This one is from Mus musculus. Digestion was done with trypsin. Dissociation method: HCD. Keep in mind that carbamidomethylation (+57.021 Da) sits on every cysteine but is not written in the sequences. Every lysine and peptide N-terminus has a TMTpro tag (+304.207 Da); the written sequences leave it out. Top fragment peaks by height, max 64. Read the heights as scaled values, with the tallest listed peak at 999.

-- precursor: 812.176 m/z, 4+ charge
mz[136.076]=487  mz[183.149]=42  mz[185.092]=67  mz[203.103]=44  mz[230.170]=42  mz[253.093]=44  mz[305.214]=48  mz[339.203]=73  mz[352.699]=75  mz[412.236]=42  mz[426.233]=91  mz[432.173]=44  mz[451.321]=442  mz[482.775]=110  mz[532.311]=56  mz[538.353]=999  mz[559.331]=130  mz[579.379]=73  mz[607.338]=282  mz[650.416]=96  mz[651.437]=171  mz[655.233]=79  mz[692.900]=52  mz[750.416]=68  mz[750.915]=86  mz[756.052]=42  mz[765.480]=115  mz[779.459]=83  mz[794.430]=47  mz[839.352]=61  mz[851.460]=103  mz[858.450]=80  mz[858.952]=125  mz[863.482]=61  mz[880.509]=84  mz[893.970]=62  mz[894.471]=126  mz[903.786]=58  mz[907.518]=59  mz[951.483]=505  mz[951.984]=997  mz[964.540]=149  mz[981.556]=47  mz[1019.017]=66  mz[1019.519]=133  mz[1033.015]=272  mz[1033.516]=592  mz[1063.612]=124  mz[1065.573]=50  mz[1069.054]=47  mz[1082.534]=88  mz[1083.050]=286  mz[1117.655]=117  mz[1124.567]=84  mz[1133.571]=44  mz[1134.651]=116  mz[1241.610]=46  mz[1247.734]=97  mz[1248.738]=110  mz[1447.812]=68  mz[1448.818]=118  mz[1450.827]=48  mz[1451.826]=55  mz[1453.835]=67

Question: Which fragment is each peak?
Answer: 451.32 -> y1, 538.35 -> y2, 651.44 -> y3, 765.48 -> y4, 880.51 -> y5, 981.56 -> y6, 607.34 -> b3, 851.46 -> b5, 964.54 -> b6, 1063.61 -> b7, 1134.65 -> b8, 1247.73 -> b9, 692.90 -> b10^2+, 750.42 -> b11^2+, 858.45 -> b13^2+, 893.97 -> b14^2+, 951.48 -> b15^2+, 1033.02 -> b16^2+, 863.48 -> y5-NH3, 1065.57 -> y7-NH3, 1124.57 -> b18-NH3^2+, 185.09 -> int(TT-H2O), 203.10 -> int(TT), 253.09 -> int(HD), 432.17 -> int(TTDN), 136.08 -> Imm-Y, 305.21 -> whole tag, 750.92 -> b11^2+ isotope, 858.95 -> b13^2+ isotope, 894.47 -> b14^2+ isotope, 951.98 -> b15^2+ isotope, 1033.52 -> b16^2+ isotope, 1248.74 -> b9 isotope

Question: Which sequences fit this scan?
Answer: TSNPFLVAIHDSEADYVTTDNLSK (very high, 99%)